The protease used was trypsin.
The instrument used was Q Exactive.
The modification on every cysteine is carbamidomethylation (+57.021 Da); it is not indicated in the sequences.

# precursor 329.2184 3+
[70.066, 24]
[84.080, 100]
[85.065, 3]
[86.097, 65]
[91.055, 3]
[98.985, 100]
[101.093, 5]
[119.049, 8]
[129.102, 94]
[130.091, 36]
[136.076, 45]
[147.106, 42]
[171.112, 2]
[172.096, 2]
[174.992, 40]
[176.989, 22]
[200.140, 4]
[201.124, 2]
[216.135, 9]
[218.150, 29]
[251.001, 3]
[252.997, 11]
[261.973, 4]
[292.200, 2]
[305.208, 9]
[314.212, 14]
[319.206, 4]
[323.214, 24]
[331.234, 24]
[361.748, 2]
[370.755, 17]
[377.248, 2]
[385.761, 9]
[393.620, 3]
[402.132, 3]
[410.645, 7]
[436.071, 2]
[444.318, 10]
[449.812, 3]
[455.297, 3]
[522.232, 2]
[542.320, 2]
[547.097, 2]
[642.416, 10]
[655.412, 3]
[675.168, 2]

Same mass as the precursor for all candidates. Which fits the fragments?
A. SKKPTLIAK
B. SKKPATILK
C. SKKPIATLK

The answer is SKKPTLIAK, option A. Matched ions (b and y): 9 for A, 4 for B and 4 for C.

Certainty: confident, 99%
Matched peaks: 70.066 is immonium P | 84.080 is immonium K-NH3 | 86.097 is immonium L/I | 129.102 is y1-H2O | 200.140 is y2-H2O | 201.124 is y2-NH3 | 216.135 is b2 | 218.150 is y2 | 314.212 is y3-NH3 | 319.206 is b6-H2O²⁺ | 323.214 is precursor-H2O³⁺ | 331.234 is y3 | 377.248 is y7-NH3²⁺ | 385.761 is y7²⁺ | 444.318 is y4 | 449.812 is y8²⁺ | 455.297 is KKPT internal | 542.320 is b5 | 642.416 is y6 | 655.412 is b6